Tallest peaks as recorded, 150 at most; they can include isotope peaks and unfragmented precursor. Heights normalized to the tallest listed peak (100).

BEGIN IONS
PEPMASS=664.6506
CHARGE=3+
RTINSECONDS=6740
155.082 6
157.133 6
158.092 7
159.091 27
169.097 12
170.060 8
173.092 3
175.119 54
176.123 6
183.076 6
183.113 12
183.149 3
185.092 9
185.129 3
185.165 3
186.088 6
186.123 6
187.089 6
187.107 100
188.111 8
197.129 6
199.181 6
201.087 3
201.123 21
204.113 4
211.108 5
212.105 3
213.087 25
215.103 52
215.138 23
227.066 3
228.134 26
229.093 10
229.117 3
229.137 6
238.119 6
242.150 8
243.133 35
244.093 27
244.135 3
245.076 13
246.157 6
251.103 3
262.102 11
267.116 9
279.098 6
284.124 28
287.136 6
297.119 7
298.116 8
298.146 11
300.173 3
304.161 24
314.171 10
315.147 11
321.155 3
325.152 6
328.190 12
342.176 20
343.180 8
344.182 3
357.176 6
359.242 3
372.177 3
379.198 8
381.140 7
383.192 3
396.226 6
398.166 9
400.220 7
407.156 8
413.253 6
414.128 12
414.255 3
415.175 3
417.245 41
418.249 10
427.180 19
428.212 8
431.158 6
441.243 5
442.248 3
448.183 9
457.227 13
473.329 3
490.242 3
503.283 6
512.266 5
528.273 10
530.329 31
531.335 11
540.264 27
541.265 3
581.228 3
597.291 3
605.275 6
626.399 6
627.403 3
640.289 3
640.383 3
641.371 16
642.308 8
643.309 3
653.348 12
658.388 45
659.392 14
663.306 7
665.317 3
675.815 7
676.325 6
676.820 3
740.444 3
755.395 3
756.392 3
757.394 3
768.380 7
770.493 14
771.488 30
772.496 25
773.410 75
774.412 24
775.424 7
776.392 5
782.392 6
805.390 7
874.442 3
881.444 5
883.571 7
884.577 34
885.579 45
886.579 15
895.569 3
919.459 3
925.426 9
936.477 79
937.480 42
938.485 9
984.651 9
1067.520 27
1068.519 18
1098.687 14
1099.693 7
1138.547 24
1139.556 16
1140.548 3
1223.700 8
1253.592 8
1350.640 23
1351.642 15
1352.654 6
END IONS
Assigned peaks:
  158.092 y1-NH3
  173.092 internal EA-CO
  175.119 y1
  176.123 y1 M+1
  183.076 internal EA-H2O
  185.092 internal PD-CO
  186.088 internal AN
  187.107 a2
  188.111 a2 M+1
  201.087 internal EA
  212.105 internal NP
  213.087 internal PD
  215.103 b2
  215.138 internal IE-CO
  242.150 internal QI
  243.133 internal IE
  244.093 internal DQ
  244.135 internal IE M+1
  251.103 internal YD-CO
  279.098 internal YD
  284.124 internal PDA
  287.136 y2-NH3
  304.161 y2
  314.171 internal IEA
  328.190 b3
  357.176 internal DQI
  398.166 internal ANPD
  400.220 y3-NH3
  407.156 internal YDQ
  417.245 y3
  418.249 y3 M+1
  428.212 internal IEAN
  457.227 b4
  530.329 y4
  531.335 y4 M+1
  640.383 y5-H2O
  642.308 b6
  643.309 b6 M+1
  658.388 y5
  659.392 y5 M+1
  675.815 y11++
  755.395 y6-H2O
  756.392 y6-NH3
  757.394 y6-NH3 M+1
  773.410 y6
  774.412 y6 M+1
  919.459 y7-NH3
  925.426 b9
  936.477 y7
  937.480 y7 M+1
  938.485 y7 M+2
  1067.520 y8
  1068.519 y8 M+1
  1138.547 y9
  1139.556 y9 M+1
  1253.592 y10
  1350.640 y11
  1351.642 y11 M+1
  1352.654 y11 M+2
Sequence: DVIEANPDAMYDQILER (0.99)
Formula: C85H134N22O31S
Explained intensity: 58%
Backbone bonds with an ion: 14 of 16
Protein match: Amidase family protein (SPO3418, Q5LMZ4)
Position in protein: 311-327
Order not shown by the fragments: D1-V2, A5-N6

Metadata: Species listed for the study: Alteromonas macleodii and Ruegeria pomeroyi DSS-3. Protein extracts, tryptic digest; trap and C18 Reprosil-Gold nanoLC column, 190 min formic acid/acetonitrile gradient; Orbitrap Fusion, orbitrap MS1 at 240000 resolution, data-dependent ion-trap MS/MS, label-free. The sample: strain: DSS-3; material: cells; medium: acetate. The protease used was trypsin. Spectra were acquired on Orbitrap Fusion.